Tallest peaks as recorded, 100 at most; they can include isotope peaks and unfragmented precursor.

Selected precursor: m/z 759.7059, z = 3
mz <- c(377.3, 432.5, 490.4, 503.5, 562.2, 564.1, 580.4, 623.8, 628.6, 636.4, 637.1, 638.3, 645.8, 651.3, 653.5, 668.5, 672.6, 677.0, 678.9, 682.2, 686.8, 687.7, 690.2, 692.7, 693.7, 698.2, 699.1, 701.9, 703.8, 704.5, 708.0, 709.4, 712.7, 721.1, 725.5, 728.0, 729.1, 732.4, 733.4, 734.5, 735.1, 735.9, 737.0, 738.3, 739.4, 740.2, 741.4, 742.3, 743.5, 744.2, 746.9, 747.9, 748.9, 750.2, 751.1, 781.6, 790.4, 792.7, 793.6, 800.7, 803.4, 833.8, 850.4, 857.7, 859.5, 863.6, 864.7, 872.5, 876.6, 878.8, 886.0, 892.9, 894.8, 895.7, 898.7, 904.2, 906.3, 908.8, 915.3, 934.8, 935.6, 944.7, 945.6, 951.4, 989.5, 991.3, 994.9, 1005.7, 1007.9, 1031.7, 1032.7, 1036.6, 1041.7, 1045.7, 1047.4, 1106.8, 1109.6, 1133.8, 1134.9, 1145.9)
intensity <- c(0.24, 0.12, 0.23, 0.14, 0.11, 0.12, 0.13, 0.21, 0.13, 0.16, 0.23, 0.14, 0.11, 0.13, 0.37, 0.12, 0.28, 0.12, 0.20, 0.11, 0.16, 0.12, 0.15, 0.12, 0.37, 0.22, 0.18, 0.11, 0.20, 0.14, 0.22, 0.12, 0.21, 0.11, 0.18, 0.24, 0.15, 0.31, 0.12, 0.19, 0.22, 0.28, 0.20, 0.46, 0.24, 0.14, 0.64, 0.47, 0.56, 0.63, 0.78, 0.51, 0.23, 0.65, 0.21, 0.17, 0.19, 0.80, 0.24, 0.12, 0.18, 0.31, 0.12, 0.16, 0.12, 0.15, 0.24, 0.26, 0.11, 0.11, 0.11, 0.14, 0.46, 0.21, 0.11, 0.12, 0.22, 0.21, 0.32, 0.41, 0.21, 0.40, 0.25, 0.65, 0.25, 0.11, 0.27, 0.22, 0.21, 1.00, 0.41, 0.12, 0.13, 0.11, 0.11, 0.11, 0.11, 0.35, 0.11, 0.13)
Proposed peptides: {"YTDEALVAAAQLSYQYISDR": 0.99}
Matched intensity: 36%
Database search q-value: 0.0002
Observed mass: 2276.096 Da
Fragment matches:
1031.7: y8
792.7: b7
951.4: b17++
743.5: y13++
894.8: b16++
934.8: b9
1032.7: y8 isotope
944.7: y7
693.7: b6
653.5: y5
1133.8: b11
672.6: y11++
994.9: b18++
945.6: y7 isotope
793.6: b7 isotope
490.4: y4
637.1: y10++
708.0: y12++
1005.7: b10
935.6: b9 isotope
781.6: y6
863.6: b8
503.5: b10++
580.4: b5
1134.9: b11 isotope

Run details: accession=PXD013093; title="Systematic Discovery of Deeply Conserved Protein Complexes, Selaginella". Biological source: Selaginella moellendorffii. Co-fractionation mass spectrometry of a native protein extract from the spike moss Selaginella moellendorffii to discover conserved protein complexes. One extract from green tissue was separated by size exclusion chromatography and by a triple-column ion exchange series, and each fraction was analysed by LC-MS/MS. Proteolysis was carried out with trypsin. Data were collected on Orbitrap Fusion Lumos. Fragment m/z values are accurate only to about 0.5.